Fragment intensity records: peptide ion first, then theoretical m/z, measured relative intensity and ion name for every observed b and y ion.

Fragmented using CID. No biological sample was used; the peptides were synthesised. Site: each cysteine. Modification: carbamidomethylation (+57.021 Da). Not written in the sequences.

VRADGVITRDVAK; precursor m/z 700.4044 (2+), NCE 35
218.150 1 y2
256.177 4 b2
317.218 3 y3
327.214 2 b3
345.201 3 y6^2
356.211 3 b7^2
432.245 3 y4
442.241 79 b4
451.277 1 y8^2
479.788 1 y9^2
484.785 6 b9^2
499.262 1 b5
537.301 1 y10^2
542.299 100 b10^2
588.346 1 y5
591.833 13 b11^2
598.331 6 b6
627.352 38 b12^2
650.870 6 y12^2
689.394 4 y6
711.415 4 b7
802.478 2 y7
812.462 3 b8
901.547 2 y8
958.568 82 y9
968.564 4 b9
1073.595 3 y10
1083.591 4 b10
1144.632 9 y11
1182.659 1 b11
1253.696 1 b12

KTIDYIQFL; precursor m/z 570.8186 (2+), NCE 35
230.150 1 b2
279.170 61 y2
311.166 1 b5^2
343.234 7 b3
367.708 1 b6^2
407.229 19 y3
431.737 3 b7^2
458.261 13 b4
505.271 44 b8^2
520.313 30 y4
621.324 33 b5
683.376 4 y5
734.408 36 b6
798.403 5 y6
862.467 100 b7
911.487 1 y7
1009.535 17 b8
1012.535 1 y8

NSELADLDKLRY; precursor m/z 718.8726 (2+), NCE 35
202.082 2 b2
331.125 34 b3
338.182 18 y2
404.240 2 y6^2
444.209 15 b4
451.266 23 y3
461.753 3 y7^2
493.743 1 b9^2
497.272 17 y8^2
515.246 6 b5
550.285 1 b10^2
553.814 39 y9^2
579.361 94 y4
618.335 38 y10^2
628.336 98 b11^2
630.273 14 b6
661.851 39 y11^2
694.388 44 y5
743.357 5 b7
807.472 67 y6
858.384 13 b8
922.499 77 y7
986.479 6 b9
993.536 100 y8
1099.563 11 b10
1106.620 43 y9
1235.663 10 y10
1255.664 1 b11

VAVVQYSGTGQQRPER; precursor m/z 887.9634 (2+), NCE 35
270.181 15 b3
304.162 1 y2
369.250 10 b4
401.214 70 y3
497.308 10 b5
514.765 8 y9^2
557.315 6 y4
558.281 10 y10^2
639.813 23 y11^2
660.372 11 b6
685.374 5 y5
703.842 10 y12^2
736.386 6 b14^2
747.404 6 b7
753.376 25 y13^2
800.908 3 b15^2
802.911 26 y14^2
804.425 4 b8
813.433 6 y6
870.454 100 y7
905.473 2 b9
962.494 1 b10
971.502 6 y8
1028.523 11 y9
1090.553 2 b11
1115.555 17 y10
1218.611 31 b12
1278.619 13 y11
1374.712 68 b13
1406.677 7 y12
1471.765 4 b14
1505.745 3 y13
1600.808 69 b15
1604.814 1 y14

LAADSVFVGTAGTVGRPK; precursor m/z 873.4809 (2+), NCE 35
256.166 2 b3
371.193 6 b4
400.267 3 y3
457.288 11 y4
458.225 3 b5
472.270 4 y10^2
521.804 2 y11^2
556.357 7 y5
557.293 4 b6
595.338 2 y12^2
644.872 11 y13^2
657.404 6 y6
688.388 28 y14^2
704.361 9 b7
714.426 24 y7
745.902 11 y15^2
781.420 21 y16^2
785.463 27 y8
800.428 2 b17^2
803.430 6 b8
816.939 7 y17^2
860.451 2 b9
886.510 11 y9
943.532 100 y10
961.499 1 b10
1032.536 3 b11
1042.600 37 y11
1089.557 2 b12
1189.669 63 y12
1190.605 14 b13
1288.737 5 y13
1346.695 2 b15
1375.769 6 y14
1502.796 19 b16
1561.833 1 y16

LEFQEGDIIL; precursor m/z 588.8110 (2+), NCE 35
243.134 11 b2
245.186 27 y2
358.270 16 y3
390.202 11 b3
473.297 15 y4
518.261 24 b4
530.318 23 y5
647.304 24 b5
659.361 24 y6
704.325 7 b6
787.420 13 y7
819.352 20 b7
932.436 100 b8
934.488 4 y8
1045.520 60 b9
1063.531 1 y9

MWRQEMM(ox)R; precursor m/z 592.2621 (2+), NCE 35
175.119 22 y1
318.127 19 b2
322.154 6 y2
366.168 3 b5^2
431.689 11 b6^2
433.702 13 y6^2
453.195 75 y3
474.228 30 b3
505.206 14 b7^2
582.237 23 y4
602.287 7 b4
710.296 49 y5
731.329 100 b5
862.370 27 b6
866.397 1 y6
1009.405 46 b7

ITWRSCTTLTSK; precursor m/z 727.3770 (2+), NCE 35
215.139 3 b2
234.145 23 y2
325.690 2 y6^2
335.193 43 y3
401.218 13 b3
448.277 20 y4
449.221 9 y8^2
453.219 6 b7^2
503.742 12 b8^2
527.271 11 y9^2
549.324 20 y5
557.319 25 b4
560.284 4 b9^2
610.808 18 b10^2
620.311 35 y10^2
644.352 17 b5
650.372 13 y6
654.324 14 b11^2
670.835 29 y11^2
804.382 15 b6
810.403 9 y7
897.435 26 y8
905.430 23 b7
1006.477 53 b8
1053.536 6 y9
1119.562 100 b9
1220.609 79 b10
1239.615 8 y10
1307.641 56 b11

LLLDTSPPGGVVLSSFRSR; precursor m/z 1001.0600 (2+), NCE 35
340.259 1 b3
418.252 1 y3
455.286 1 b4
525.806 1 y9^2
554.317 1 y10^2
556.334 1 b5
565.320 1 y4
582.828 1 y11^2
631.354 3 y12^2
643.366 1 b6
652.353 1 y5
679.881 22 y13^2
723.397 9 y14^2
739.385 3 y6
740.419 1 b7
773.920 100 y15^2
831.434 6 y16^2
837.472 1 b8
852.469 3 y7
870.488 2 b17^2
887.976 3 y17^2
894.493 1 b9
914.004 1 b18^2
944.518 3 y18^2
951.515 4 b10
951.537 4 y8
1050.583 1 b11
1050.605 1 y9
1107.627 2 y10
1149.651 1 b12
1164.648 1 y11
1261.701 3 y12
1262.735 2 b13
1349.767 1 b14
1358.754 5 y13
1436.800 1 b15
1445.786 1 y14
1546.834 1 y15
1583.868 1 b16
1661.861 1 y16
1739.969 1 b17
1774.945 1 y17
1827.001 2 b18

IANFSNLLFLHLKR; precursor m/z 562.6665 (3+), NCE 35
175.119 1 y1
185.128 4 b2
208.653 1 y3^2
277.182 1 y4^2
299.171 2 b3
303.214 1 y2
333.724 1 y5^2
407.258 2 y6^2
416.298 1 y3
446.240 2 b4
520.342 1 y8^2
533.272 2 b5
553.357 8 y4
577.364 3 y9^2
620.880 12 y10^2
635.851 1 b11^2
647.315 1 b6
666.441 1 y5
692.393 1 b12^2
694.414 20 y11^2
751.436 100 y12^2
756.440 1 b13^2
760.399 1 b7
786.954 31 y13^2
813.509 1 y6
873.483 1 b8
926.593 1 y7
1020.551 1 b9
1039.677 1 y8
1133.635 1 b10
1153.720 1 y9
1270.694 1 b11
1383.778 1 b12